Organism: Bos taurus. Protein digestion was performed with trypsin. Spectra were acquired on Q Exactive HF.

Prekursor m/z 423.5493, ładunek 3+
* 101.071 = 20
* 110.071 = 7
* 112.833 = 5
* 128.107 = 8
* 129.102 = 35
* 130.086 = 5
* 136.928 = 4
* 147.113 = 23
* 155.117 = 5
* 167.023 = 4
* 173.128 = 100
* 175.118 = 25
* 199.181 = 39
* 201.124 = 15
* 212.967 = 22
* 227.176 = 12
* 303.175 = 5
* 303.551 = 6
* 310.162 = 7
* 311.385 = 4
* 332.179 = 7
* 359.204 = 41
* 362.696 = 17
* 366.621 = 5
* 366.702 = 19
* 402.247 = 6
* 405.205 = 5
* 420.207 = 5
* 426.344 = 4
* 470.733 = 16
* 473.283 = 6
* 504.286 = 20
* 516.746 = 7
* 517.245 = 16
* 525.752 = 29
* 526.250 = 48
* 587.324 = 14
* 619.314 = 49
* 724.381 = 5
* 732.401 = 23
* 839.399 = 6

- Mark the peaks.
  m/z 175.12: y(1)+ +R
m/z 303.18: y(2)+ +Q
m/z 402.25: y(3)+ +V
m/z 473.28: y(4)+ +A
m/z 587.32: y(5)+ +N
m/z 724.38: y(6)+ +H
m/z 362.70: y(6)++
m/z 839.40: y(7)+ +D
m/z 420.21: y(7)++
m/z 470.73: y(8)++ +T
m/z 201.12: b(2)+ +TV
m/z 525.75: y(9)-H2O++
m/z 526.25: y(9)-NH3++
m/z 173.13: a(2)+
m/z 101.07: Q immonium
m/z 110.07: H immonium

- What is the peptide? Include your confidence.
  TVQTDHNAVQR, 0.99